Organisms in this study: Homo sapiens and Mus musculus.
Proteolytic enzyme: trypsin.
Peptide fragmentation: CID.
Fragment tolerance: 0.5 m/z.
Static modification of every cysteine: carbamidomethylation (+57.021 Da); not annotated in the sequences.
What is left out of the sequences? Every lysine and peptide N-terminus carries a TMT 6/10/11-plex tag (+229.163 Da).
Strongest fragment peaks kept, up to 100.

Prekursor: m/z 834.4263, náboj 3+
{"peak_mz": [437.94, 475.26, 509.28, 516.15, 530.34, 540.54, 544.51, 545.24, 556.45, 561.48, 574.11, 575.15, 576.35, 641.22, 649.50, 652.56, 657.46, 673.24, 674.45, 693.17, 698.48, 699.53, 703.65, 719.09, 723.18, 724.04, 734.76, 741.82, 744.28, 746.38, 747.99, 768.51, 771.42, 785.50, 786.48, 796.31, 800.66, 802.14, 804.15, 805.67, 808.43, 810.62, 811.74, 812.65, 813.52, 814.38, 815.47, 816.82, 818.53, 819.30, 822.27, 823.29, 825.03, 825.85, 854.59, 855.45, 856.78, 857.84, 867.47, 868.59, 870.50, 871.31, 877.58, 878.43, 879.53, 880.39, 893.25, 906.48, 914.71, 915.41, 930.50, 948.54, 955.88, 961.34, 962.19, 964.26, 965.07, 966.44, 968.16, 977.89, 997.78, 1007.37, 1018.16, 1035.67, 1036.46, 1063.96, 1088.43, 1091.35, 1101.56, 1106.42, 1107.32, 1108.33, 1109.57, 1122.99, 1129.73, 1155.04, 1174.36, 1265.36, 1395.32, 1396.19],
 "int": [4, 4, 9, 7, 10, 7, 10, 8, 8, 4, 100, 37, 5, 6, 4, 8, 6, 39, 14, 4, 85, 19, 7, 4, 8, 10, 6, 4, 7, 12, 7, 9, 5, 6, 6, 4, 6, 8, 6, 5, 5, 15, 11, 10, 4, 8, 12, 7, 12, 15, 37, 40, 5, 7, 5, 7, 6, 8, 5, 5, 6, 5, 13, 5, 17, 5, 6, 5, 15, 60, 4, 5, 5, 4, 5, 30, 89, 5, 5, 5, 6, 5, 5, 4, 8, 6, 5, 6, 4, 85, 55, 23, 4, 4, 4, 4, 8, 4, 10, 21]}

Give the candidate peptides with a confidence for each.
  AQSFDVASAPPAAEWAVPQSSR (confident)

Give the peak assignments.
- b_3+, 516.15
- y_9++, 530.34
- y_5+, 574.11
- y_5+ isotope, 575.15
- y_6+, 673.24
- y_13++, 698.48
- y_7+, 744.28
- y_15-H2O++, 768.51
- b_6+, 877.58
- b_6+ isotope, 878.43
- b_15++, 879.53
- b_16++, 915.41
- b_7+, 948.54
- b_17++, 964.26
- b_9+, 1106.42
- b_9+ isotope, 1107.32

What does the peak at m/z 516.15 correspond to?
It is b_3+ at m/z 516.15: the first 3 residues (AQS), charge 1+.

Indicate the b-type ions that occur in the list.
b3, b6, b7, b9, b15, b16 and b17.

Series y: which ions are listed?
y5, y6, y7, y9 and y13.

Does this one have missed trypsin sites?
None.